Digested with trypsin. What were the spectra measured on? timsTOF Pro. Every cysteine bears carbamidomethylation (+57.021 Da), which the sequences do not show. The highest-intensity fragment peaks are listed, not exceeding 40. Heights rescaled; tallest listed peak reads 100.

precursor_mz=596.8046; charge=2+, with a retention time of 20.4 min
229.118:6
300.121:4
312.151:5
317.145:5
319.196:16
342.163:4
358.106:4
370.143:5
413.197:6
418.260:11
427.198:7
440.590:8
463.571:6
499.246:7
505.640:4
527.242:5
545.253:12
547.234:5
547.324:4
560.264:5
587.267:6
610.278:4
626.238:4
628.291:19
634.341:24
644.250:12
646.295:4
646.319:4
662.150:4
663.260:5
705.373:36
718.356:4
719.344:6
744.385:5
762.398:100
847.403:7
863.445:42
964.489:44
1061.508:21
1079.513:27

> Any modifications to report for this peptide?
Nope.

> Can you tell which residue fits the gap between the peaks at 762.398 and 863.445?
gap=101.047; residue=threonine (T); residue mass=101.048

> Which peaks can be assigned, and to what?
319.20 y3 +TAK
418.26 y4 +V
634.34 y6 +SE
705.37 y7 +A
762.40 y8 +G
863.45 y9 +T
964.49 y10 +T
1079.51 y11 +D
229.12 b2 +ID
646.30 b7
744.39 y8-H2O
1061.51 y11-H2O
312.15 b3-H2O
413.20 b4-H2O
628.29 b7-H2O
317.15 int TGAS

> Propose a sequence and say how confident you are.
IDTTGASEVTAK [firm]